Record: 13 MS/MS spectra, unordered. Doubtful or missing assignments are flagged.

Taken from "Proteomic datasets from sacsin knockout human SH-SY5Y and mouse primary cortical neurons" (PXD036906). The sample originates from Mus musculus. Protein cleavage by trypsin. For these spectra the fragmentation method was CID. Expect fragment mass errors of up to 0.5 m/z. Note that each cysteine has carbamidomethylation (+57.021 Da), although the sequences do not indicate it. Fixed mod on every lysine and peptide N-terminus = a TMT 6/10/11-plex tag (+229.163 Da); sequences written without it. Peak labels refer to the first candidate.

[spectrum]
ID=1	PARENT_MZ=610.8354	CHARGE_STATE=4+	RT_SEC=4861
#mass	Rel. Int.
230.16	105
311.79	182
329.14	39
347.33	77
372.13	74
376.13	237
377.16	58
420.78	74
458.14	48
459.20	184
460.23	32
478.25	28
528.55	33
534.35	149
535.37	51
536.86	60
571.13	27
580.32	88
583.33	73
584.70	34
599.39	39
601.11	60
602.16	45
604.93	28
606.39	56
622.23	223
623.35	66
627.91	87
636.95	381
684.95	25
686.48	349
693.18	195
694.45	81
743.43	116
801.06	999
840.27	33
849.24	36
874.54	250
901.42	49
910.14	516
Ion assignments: nothing assigned
Rank 1: no peptide assigned

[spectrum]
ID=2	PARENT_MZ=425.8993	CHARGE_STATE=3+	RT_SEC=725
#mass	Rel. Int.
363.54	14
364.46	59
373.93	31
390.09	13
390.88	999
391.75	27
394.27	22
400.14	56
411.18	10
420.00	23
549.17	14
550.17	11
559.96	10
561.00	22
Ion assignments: nothing assigned
Rank 1: no reliable match

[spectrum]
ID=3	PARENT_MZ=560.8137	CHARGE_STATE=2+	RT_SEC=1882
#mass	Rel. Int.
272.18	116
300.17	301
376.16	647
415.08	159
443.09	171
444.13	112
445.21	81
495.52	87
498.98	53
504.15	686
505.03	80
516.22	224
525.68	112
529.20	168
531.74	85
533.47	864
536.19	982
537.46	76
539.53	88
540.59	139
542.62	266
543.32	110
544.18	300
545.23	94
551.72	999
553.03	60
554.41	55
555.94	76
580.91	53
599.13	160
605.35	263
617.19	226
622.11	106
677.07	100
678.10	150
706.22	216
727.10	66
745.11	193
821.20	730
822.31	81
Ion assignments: nothing assigned
Rank 1: no reliable match

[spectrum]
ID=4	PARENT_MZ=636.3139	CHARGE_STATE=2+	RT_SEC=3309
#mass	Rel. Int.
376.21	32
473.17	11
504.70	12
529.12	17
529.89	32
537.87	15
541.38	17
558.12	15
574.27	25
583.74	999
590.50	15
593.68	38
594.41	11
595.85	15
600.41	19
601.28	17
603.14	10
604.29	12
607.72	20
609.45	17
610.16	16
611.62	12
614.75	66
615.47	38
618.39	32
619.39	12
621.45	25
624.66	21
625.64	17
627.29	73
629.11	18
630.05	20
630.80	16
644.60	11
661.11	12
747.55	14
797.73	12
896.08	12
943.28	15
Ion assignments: nothing assigned
Rank 1: unidentified

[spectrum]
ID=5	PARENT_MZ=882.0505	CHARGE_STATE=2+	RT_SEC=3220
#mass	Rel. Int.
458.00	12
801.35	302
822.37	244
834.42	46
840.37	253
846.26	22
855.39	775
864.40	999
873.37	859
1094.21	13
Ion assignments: nothing assigned
Rank 1: no peptide assigned

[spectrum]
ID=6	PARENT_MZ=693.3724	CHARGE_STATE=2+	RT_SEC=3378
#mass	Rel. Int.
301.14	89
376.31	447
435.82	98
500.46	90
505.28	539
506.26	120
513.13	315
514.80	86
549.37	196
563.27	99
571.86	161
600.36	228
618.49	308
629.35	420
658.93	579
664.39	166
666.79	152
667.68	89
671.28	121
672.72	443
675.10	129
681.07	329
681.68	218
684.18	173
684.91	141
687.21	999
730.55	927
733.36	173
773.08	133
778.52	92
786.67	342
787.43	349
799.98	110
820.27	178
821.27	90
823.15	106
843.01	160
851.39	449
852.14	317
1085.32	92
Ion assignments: [(1085.32, "y9"), (301.14, "b1"), (500.46, "b3"), (684.18, "precursor-H2O(2+)")]
Rank 1: AAQLTYNYGR
How sure: 0.45

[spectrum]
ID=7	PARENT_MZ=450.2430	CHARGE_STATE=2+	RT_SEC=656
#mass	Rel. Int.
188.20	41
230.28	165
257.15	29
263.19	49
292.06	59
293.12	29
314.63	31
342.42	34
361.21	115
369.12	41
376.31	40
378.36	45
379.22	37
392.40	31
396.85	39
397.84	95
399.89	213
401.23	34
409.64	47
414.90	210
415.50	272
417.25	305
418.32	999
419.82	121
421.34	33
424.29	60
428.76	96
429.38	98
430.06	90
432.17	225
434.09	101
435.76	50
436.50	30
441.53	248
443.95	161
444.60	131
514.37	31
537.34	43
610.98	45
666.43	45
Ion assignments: nothing assigned
Rank 1: no reliable match

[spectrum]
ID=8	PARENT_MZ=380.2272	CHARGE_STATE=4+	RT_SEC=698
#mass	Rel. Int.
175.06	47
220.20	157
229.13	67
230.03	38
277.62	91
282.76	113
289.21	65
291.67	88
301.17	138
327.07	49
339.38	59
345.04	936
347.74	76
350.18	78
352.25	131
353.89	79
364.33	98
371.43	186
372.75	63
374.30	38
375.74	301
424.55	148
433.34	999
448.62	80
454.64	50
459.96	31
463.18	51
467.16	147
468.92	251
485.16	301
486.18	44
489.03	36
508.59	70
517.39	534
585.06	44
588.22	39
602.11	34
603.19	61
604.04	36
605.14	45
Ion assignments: [(175.06, "y1"), (433.34, "y7(2+)"), (468.92, "y8(2+)"), (517.39, "y9(2+)"), (301.17, "b1"), (485.16, "b3"), (291.67, "b4(2+)"), (467.16, "b3-H2O"), (486.18, "b3 13C")]
Rank 1: APSPAPRPPSRR
How sure: 0.90

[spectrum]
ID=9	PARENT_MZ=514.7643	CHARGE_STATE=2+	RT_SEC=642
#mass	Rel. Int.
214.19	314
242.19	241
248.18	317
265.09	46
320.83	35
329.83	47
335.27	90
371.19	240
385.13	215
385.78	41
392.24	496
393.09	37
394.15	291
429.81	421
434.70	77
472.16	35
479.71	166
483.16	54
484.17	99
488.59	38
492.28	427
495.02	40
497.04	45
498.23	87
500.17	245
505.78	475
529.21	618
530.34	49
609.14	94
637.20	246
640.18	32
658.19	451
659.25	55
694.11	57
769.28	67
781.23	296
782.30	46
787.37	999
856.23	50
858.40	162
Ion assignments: nothing assigned
Rank 1: not identified

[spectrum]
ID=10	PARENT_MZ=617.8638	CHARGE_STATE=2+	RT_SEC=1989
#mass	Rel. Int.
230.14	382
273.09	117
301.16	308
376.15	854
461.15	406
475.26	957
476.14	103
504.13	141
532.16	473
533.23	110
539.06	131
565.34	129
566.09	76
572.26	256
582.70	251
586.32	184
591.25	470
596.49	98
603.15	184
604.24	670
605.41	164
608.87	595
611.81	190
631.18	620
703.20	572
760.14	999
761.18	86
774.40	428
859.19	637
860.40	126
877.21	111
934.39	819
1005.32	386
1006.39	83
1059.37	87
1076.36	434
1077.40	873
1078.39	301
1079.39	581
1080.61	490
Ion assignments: [(376.15, "y1"), (475.26, "y2"), (604.24, "y3"), (703.20, "y4"), (774.40, "y5"), (934.39, "y6"), (301.16, "b1"), (461.15, "b2"), (532.16, "b3"), (631.18, "b4"), (760.14, "b5"), (859.19, "b6"), (586.32, "y3-H2O"), (273.09, "a1"), (504.13, "a3"), (608.87, "precursor-H2O(2+)"), (476.14, "y2 13C"), (533.23, "b3 13C"), (605.41, "y3 13C"), (761.18, "b5 13C")]
Rank 1: ACAVEVK
How sure: 0.90

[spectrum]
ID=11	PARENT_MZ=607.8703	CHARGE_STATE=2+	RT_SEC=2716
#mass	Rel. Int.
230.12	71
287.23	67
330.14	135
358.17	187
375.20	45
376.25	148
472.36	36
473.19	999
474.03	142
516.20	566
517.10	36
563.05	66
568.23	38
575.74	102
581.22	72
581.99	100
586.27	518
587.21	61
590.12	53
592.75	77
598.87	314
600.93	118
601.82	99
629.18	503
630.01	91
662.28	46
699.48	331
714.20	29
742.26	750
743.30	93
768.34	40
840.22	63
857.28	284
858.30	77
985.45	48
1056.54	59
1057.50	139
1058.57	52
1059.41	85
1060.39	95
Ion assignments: nothing assigned
Rank 1: unidentified

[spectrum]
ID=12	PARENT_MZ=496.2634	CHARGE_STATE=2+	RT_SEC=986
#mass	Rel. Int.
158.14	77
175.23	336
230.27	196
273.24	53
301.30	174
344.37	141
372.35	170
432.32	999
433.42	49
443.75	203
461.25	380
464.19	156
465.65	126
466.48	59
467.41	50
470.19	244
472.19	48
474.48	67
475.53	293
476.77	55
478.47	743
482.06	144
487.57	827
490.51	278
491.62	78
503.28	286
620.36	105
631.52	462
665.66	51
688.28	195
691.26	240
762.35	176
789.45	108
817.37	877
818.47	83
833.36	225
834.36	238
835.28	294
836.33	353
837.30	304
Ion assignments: [(175.23, "y1"), (620.36, "y5"), (691.26, "y6"), (301.30, "b1"), (372.35, "b2"), (503.28, "b3"), (631.52, "b4"), (688.28, "b5"), (817.37, "b6"), (158.14, "y1-NH3"), (472.19, "y4-NH3"), (273.24, "a1"), (344.37, "a2"), (789.45, "a6"), (487.57, "precursor-H2O(2+)"), (818.47, "b6 13C")]
Rank 1: AAMQGER
How sure: 0.90

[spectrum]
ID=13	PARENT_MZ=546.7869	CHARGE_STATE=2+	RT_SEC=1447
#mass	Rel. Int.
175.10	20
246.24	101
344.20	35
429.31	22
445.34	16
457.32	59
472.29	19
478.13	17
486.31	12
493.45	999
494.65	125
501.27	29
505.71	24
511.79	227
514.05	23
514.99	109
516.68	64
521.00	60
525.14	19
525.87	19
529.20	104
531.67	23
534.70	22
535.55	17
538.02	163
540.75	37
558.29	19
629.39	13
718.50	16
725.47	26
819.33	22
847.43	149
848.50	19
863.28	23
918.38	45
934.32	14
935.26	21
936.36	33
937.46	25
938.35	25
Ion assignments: [(175.10, "y1"), (246.24, "y2"), (847.43, "b5"), (918.38, "b6"), (538.02, "precursor-H2O(2+)"), (848.50, "b5 13C")]
Rank 1: SQLCEAR
How sure: 0.60